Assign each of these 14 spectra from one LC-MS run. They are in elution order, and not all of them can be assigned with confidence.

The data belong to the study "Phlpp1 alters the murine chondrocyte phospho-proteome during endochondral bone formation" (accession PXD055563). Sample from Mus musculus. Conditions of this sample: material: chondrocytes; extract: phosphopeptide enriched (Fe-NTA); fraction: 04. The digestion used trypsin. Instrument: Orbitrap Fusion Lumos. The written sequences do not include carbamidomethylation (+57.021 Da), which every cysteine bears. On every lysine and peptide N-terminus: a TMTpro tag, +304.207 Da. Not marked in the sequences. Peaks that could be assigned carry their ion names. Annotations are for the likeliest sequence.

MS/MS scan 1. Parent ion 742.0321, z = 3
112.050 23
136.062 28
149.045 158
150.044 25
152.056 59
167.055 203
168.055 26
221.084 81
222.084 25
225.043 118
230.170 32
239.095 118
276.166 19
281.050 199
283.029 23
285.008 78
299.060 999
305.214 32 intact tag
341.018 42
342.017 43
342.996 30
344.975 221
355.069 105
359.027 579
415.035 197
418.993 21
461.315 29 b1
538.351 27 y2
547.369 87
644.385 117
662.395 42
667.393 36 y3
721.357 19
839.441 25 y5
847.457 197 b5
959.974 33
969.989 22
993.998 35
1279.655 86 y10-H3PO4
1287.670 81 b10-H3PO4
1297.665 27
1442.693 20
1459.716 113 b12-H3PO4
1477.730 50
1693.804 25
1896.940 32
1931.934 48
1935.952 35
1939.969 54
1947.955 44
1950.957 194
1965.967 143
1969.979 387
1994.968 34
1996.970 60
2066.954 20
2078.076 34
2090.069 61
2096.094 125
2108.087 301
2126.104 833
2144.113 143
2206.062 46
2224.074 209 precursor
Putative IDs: {"RSPSDAGRSS(ph)GDESK": "50%", "RSPSDAGRS(ph)SGDESK": "30%", "RS(ph)PSDAGRSSGDESK": "5%"}
Positional isomers that this scan does not fully resolve.

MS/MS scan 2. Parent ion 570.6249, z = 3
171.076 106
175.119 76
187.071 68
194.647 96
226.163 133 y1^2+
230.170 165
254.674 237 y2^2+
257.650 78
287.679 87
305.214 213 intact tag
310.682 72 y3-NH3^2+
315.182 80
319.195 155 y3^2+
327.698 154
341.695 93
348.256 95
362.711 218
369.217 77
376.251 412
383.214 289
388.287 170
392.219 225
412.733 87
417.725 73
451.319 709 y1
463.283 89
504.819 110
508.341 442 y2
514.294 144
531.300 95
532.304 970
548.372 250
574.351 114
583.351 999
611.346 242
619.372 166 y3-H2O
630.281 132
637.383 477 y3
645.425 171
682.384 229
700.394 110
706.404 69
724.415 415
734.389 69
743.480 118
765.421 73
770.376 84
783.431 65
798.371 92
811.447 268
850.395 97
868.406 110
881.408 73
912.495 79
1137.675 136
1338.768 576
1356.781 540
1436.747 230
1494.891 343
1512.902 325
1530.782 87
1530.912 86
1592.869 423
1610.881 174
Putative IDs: {"SVEAGGS(ph)TEGK": "75%", "SVEAGGST(ph)EGK": "10%"}
Positional isomers that this scan does not fully resolve.

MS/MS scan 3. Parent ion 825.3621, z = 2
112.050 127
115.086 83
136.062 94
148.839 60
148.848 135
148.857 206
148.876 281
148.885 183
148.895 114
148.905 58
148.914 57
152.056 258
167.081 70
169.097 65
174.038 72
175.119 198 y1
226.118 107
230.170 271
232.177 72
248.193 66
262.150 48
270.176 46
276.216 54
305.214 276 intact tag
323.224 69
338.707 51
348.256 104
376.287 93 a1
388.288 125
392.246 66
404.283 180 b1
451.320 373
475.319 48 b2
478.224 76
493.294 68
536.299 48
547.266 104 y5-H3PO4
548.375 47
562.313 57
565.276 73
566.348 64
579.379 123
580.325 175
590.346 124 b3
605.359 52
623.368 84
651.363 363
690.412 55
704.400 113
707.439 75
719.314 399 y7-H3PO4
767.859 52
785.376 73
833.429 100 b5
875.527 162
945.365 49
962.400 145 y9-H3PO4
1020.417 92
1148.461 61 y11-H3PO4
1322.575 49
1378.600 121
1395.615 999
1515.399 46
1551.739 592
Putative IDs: {"VADQDGDS(ph)MATR": "80%", "VADQDGDSMAT(ph)R": "20%"}
Positional isomers that this scan does not fully resolve.

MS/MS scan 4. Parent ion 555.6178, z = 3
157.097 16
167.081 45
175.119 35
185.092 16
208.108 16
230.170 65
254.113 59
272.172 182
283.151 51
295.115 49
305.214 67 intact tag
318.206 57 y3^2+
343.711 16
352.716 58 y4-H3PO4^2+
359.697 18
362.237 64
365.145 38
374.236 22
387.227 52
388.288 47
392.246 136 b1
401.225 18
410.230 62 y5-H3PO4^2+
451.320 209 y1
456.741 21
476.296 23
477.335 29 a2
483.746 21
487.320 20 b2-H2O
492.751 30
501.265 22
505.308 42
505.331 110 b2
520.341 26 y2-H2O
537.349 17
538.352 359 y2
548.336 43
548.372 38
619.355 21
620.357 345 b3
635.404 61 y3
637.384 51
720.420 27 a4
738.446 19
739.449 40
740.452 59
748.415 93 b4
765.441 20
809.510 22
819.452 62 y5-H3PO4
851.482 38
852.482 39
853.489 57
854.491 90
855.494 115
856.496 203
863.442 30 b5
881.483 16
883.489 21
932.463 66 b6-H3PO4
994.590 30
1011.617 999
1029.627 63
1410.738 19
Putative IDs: {"SLDQDS(ph)PSK": "99%"}

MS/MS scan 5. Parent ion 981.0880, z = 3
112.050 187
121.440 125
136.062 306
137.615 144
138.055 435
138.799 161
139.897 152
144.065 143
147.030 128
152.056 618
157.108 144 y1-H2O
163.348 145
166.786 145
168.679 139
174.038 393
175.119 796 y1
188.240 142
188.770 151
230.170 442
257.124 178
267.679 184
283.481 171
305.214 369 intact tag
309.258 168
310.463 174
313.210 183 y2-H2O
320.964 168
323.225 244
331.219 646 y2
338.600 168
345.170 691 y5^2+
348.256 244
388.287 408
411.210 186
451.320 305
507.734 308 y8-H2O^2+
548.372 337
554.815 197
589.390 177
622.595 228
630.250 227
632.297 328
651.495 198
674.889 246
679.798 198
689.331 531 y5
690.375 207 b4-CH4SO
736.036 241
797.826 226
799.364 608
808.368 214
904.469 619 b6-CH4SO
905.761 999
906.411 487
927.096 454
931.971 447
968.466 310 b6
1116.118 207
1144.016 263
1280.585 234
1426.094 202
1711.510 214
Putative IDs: {"SM(ox)SQVDVDS(ph)GIENM(ox)EVDENDRR": "40%", "S(ph)M(ox)SQVDVDSGIENM(ox)EVDENDRR": "10%", "SM(ox)S(ph)QVDVDSGIENM(ox)EVDENDRR": "5%"}
Positional isomers that this scan does not fully resolve.

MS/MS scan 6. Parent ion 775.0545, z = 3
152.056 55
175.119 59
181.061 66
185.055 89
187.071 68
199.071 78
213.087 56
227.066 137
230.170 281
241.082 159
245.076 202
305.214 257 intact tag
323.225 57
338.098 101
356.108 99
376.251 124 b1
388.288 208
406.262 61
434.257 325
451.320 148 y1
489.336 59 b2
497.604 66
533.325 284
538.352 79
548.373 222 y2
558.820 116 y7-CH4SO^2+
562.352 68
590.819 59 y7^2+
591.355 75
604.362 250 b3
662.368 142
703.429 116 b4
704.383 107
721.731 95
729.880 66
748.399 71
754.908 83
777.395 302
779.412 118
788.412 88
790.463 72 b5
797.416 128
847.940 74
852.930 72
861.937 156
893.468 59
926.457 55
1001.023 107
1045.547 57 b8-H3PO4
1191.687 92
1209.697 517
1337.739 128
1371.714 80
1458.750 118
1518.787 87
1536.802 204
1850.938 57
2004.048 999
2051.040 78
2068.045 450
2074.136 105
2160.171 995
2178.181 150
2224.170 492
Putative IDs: {"ALDVSAS(ph)DEEM(ox)ARPK": "80%", "ALDVS(ph)ASDEEM(ox)ARPK": "10%"}
Positional isomers that this scan does not fully resolve.

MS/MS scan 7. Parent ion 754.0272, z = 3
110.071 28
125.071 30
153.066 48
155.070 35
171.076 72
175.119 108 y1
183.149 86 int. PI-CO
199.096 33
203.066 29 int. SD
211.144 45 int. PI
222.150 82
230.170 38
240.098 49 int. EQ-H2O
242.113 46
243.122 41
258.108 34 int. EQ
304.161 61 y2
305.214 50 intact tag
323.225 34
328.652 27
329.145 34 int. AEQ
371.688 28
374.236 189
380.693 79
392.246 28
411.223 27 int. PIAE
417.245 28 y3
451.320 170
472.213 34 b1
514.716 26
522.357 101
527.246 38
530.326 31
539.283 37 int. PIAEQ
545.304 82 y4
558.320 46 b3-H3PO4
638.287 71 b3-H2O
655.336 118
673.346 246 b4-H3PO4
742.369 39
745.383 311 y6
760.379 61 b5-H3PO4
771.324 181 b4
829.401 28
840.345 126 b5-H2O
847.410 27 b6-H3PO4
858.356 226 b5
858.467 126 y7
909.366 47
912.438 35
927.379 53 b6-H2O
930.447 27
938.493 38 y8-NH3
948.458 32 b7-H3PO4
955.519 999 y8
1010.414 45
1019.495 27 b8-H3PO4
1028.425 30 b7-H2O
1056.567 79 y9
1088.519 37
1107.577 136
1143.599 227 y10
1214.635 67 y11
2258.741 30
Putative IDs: {"S(ph)PSDSSTASTPIAEQIER": "95%"}

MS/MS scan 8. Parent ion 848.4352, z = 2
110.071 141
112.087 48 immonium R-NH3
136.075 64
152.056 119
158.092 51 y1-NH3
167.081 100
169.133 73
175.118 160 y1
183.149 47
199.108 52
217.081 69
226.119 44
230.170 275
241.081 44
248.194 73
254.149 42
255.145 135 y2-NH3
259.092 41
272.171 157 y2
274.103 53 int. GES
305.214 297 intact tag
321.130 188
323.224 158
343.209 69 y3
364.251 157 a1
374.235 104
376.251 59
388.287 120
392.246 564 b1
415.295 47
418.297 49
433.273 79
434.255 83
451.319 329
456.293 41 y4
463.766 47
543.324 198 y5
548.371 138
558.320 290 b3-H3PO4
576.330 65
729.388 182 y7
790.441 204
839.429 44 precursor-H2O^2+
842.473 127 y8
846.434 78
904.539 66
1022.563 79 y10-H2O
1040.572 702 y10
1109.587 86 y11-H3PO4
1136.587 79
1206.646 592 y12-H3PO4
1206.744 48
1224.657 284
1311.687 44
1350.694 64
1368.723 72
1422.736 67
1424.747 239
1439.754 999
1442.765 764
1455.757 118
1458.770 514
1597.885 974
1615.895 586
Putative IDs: {"SPS(ph)PTLGESLAPR": "95%"}

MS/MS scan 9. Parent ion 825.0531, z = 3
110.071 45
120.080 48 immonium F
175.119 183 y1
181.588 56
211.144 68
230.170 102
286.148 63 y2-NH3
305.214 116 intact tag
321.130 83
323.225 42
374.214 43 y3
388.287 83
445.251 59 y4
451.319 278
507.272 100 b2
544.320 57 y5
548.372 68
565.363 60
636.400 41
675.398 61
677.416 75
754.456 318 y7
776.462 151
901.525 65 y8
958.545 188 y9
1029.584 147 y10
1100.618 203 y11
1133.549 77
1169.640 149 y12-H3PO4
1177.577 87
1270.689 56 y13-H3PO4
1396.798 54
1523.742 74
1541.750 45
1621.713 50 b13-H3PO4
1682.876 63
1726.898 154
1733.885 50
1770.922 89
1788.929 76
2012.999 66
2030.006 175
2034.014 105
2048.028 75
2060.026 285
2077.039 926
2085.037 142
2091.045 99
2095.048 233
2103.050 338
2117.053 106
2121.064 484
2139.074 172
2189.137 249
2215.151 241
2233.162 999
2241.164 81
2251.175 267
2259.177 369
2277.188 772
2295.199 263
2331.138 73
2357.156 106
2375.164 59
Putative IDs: {"SDS(ph)STSRTS(ph)AAGFPLVAAQR": "40%", "SDSS(ph)TSRTS(ph)AAGFPLVAAQR": "15%", "SDSSTS(ph)RTS(ph)AAGFPLVAAQR": "10%", "SDSST(ph)SRTS(ph)AAGFPLVAAQR": "10%"}
Positional isomers that this scan does not fully resolve.

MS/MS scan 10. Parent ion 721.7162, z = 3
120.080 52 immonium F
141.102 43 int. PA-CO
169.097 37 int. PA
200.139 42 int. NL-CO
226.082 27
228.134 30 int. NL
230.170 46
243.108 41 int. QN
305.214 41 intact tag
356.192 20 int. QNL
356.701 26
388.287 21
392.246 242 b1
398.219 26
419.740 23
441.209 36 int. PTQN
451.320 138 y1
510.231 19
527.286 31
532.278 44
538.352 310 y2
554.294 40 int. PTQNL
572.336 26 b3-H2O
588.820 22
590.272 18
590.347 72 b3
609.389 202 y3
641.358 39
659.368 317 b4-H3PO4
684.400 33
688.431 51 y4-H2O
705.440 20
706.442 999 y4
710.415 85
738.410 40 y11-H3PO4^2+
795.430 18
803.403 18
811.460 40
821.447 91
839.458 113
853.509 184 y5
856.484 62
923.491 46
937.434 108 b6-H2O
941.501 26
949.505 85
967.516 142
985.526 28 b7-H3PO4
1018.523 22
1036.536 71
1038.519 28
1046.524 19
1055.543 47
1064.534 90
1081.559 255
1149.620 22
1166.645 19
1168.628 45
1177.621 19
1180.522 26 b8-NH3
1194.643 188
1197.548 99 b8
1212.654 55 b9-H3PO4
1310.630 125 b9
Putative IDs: {"SPTS(ph)PTQNLFPASK": "98%"}

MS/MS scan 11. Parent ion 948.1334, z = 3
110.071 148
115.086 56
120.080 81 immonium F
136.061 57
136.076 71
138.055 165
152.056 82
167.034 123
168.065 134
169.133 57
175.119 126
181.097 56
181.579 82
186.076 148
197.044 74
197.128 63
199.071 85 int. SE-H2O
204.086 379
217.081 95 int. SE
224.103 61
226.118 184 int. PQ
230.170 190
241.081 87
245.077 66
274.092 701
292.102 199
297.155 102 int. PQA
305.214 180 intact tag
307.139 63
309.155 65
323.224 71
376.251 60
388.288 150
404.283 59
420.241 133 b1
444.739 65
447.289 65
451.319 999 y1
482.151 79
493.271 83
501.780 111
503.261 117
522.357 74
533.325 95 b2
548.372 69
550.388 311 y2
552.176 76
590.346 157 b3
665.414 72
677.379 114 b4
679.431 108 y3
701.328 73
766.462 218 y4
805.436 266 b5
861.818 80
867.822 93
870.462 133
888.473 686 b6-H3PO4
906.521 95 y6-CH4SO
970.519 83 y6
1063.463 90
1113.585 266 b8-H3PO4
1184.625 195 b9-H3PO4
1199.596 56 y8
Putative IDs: {"DLGSQT(ph)PQALTFNDGM(ox)SEVK": "99%"}

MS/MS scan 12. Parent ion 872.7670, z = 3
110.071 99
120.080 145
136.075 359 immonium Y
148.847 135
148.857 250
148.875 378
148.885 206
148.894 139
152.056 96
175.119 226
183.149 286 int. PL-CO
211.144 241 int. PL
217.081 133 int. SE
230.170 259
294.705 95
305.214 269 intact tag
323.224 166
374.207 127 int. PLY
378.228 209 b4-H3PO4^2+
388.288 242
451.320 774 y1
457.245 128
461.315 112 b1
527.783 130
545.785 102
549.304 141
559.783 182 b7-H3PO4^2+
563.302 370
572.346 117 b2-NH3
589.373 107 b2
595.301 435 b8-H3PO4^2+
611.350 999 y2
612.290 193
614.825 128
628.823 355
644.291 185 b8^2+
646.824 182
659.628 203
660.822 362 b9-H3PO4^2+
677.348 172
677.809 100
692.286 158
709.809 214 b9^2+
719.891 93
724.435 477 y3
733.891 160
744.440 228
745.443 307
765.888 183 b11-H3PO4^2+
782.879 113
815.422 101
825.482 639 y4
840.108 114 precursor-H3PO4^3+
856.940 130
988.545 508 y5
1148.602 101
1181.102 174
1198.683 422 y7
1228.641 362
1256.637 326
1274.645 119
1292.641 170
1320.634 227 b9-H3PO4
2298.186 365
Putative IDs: {"RQPS(ph)M(ox)SEAMPLYTLCK": "90%", "RQPSM(ox)S(ph)EAMPLYTLCK": "5%"}
Positional isomers that this scan does not fully resolve.

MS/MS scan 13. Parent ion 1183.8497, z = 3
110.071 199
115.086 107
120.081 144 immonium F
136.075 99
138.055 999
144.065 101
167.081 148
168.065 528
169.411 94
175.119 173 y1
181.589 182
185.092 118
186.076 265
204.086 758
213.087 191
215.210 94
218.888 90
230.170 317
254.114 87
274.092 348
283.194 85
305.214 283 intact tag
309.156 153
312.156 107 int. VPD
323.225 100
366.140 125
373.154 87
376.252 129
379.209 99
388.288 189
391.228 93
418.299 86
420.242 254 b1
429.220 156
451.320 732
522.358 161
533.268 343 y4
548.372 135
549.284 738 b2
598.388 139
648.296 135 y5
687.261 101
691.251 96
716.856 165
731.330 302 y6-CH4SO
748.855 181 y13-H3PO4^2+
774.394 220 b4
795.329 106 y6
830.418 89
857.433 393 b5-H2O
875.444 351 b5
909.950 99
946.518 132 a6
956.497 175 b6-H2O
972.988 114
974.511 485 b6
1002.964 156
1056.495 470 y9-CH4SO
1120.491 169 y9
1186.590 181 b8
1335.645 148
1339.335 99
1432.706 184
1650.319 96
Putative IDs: {"DEPQTVPDVPSFGDS(ph)PPLS(ph)PIDM(ox)DTQER": "65%", "DEPQTVPDVPS(ph)FGDSPPLS(ph)PIDM(ox)DTQER": "25%"}
Positional isomers that this scan does not fully resolve.

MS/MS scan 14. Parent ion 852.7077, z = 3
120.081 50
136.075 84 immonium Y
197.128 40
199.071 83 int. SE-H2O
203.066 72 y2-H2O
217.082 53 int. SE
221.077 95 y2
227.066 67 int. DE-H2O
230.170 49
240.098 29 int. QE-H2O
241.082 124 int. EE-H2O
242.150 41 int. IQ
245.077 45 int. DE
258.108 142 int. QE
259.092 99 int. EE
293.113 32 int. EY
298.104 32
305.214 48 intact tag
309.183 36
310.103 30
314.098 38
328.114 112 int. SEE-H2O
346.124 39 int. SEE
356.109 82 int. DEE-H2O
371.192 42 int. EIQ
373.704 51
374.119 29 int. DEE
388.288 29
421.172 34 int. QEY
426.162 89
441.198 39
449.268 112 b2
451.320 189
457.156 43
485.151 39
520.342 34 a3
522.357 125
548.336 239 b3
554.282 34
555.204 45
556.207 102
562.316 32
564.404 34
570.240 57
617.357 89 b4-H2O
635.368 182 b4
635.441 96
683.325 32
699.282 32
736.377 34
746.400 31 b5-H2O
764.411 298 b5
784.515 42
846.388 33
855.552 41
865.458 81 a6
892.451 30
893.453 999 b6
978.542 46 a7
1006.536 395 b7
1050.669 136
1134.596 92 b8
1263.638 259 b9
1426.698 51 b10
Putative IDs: {"GSVSEEIQEYLIT(ph)DEEEDS": "95%"}